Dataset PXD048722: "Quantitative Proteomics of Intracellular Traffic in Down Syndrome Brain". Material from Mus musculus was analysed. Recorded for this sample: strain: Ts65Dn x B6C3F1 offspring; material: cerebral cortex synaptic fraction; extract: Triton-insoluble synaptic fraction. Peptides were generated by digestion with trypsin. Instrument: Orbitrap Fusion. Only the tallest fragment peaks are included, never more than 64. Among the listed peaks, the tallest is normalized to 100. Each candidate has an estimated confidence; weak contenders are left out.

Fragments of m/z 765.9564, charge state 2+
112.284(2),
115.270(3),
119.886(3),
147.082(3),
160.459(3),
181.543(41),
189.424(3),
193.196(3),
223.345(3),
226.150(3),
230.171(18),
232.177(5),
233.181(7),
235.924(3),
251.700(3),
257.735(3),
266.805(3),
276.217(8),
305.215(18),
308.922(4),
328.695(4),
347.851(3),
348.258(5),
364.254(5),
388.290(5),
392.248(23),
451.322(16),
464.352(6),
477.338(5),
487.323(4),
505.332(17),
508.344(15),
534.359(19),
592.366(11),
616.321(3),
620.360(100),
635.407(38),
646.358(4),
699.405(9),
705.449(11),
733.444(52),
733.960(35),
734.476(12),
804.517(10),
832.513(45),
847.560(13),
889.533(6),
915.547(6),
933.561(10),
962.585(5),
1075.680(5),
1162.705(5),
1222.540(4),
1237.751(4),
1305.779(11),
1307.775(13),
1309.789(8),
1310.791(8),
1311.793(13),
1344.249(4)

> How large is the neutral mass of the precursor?
The calculation (m/z − 1.00728) × 2 returns 1529.898 Da.

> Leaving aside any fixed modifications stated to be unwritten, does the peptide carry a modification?
Yes, it has a TMTpro tag on the N-terminus, oxidation on M7 and a TMTpro tag on K8.

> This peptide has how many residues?
It contains 8 residues.

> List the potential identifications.
[+304.2071]-SLDLVTM[+15.9949]K[+304.2071], 99%

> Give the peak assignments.
305.22 tag ion; 364.25 a1; 392.25 b1; 451.32 y1; 477.34 a2; 487.32 b2-H2O; 505.33 b2; 534.36 y2-CH4SO; 592.37 a3; 620.36 b3; 635.41 y3-CH4SO; 699.41 y3; 705.45 a4; 733.44 b4; 733.96 parent-CH4SO++; 734.48 y4-CH4SO; 804.52 a5; 832.51 b5; 847.56 y5-CH4SO; 915.55 b6-H2O; 933.56 b6; 962.59 y6-CH4SO